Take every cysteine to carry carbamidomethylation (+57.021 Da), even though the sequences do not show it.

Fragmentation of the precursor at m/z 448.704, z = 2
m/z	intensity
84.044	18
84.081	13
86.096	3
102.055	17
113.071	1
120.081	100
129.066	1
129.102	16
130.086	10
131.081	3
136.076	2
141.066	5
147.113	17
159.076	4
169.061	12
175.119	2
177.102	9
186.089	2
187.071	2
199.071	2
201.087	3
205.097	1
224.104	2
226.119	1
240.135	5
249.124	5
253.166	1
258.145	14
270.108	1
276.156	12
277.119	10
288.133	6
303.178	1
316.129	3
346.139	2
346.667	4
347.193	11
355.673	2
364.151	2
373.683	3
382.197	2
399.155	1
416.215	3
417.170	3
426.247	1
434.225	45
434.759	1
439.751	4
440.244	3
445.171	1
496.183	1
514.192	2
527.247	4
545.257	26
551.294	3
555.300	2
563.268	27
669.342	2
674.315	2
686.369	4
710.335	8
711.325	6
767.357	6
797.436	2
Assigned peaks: 84.04 (immonium E-H2O) | 84.08 (immonium K-NH3) | 102.06 (a1) | 120.08 (immonium F) | 129.10 (y1-H2O) | 130.09 (y1-NH3) | 147.11 (y1) | 159.08 (a2) | 169.06 (b2-H2O) | 177.10 (int GF-CO) | 187.07 (b2) | 201.09 (int AE) | 205.10 (int GF) | 249.12 (int FE-CO) | 258.15 (y2-H2O) | 276.16 (y2) | 277.12 (int FE) | 316.13 (b3-H2O) | 346.14 (int FES-H2O) | 346.67 (y6-H2O 2+) | 347.19 (y3) | 355.67 (y6 2+) | 364.15 (int FES) | 416.22 (y4-H2O) | 434.23 (y4) | 445.17 (b4-H2O) | 545.26 (y5-H2O) | 563.27 (y5) | 710.34 (y6) | 767.36 (y7)
Leading candidate: EGFESAEK
Probability: 0.99
Alternative assignments: none in contention
Modifications: none | Chemical formula: C38H57N9O16 | Calculated monoisotopic mass: 895.3923 Da | Protein: Synechocystis YCF37 (KIW84_024807, A0A9D5BD31) | Protein positions: 90-97 | Taxon: Pisum sativum

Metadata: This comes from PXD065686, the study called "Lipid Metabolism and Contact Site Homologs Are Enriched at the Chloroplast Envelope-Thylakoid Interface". The sample analysed here came from Lathyrus oleraceus. The sample: material: chloroplast membrane fraction; extract: sucrose gradient membrane fraction, in-gel tryptic digest. Protein cleavage by trypsin. What were the spectra measured on? Orbitrap Eclipse.